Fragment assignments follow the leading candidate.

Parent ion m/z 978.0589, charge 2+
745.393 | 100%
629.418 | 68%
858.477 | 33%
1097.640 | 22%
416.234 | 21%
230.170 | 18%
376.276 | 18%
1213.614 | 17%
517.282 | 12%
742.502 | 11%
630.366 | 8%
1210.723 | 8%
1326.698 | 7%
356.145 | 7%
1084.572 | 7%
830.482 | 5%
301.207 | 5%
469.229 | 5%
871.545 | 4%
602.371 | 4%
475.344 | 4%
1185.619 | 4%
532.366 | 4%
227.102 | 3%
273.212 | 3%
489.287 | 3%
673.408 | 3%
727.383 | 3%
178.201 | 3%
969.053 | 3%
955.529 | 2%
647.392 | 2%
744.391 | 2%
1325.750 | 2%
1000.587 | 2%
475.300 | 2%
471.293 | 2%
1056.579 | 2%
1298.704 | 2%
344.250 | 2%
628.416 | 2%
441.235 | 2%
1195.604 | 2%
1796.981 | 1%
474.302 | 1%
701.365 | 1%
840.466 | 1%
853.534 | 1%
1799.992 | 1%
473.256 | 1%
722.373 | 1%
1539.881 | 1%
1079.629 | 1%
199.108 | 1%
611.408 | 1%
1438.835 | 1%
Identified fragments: 376.28 (y1 +K(tmt)), 475.34 (y2 +V), 532.37 (y3 +G), 629.42 (y4 +P), 742.50 (y5 +L), 871.55 (y6 +E), 1000.59 (y7 +E), 1097.64 (y8 +P), 1210.72 (y9 +L), 1325.75 (y10 +D), 1438.84 (y11 +L), 1539.88 (y12 +T), 301.21 (b1 +(tmt)-A), 416.23 (b2 +D), 517.28 (b3 +T), 630.37 (b4 +L), 745.39 (b5 +D), 858.48 (b6 +L), 955.53 (b7 +P), 1084.57 (b8 +E), 1213.61 (b9 +E), 1326.70 (b10 +L), 611.41 (y4-H2O), 853.53 (y6-H2O), 1079.63 (y8-H2O), 727.38 (b5-H2O), 840.47 (b6-H2O), 1195.60 (b9-H2O), 273.21 (a1), 489.29 (a3), 602.37 (a4), 830.48 (a6), 1056.58 (a8), 1185.62 (a9), 1298.70 (a10), 969.05 (parent-H2O++), 199.11 (internal PE-CO), 227.10 (internal PE), 356.15 (internal PEE), 469.23 (internal LPEE), 230.17 (cleaved tag)
Leading candidate: (tmt)-ADTLDLPEELPGVK(tmt) (very high, 99%)
Mods: a TMT 6/10/11-plex tag on the N-terminus and a TMT 6/10/11-plex tag on K14
Theoretical neutral mass: 1954.1029 Da
Precursor error: +0.2 ppm
Intensity explained: 94%
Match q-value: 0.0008
Source protein: Methylmalonyl-CoA mutase, mitochondrial (Mmut, P16332)
Taxon: Mus musculus
Precursor neutral mass: 1954.103 Da

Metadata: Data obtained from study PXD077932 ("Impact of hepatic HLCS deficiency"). Species sampled: Mus musculus. The sample: run type: fraction series; material: liver; genotype: Hlcs floxed; time: 24 h fasted; tmt mix: eGFP-injected control and iCre-injected Hlcs liver knockout; fraction: 13. Proteins were proteolysed with trypsin. The measurements used Orbitrap Fusion Lumos as the mass spectrometer and HCD for fragmentation.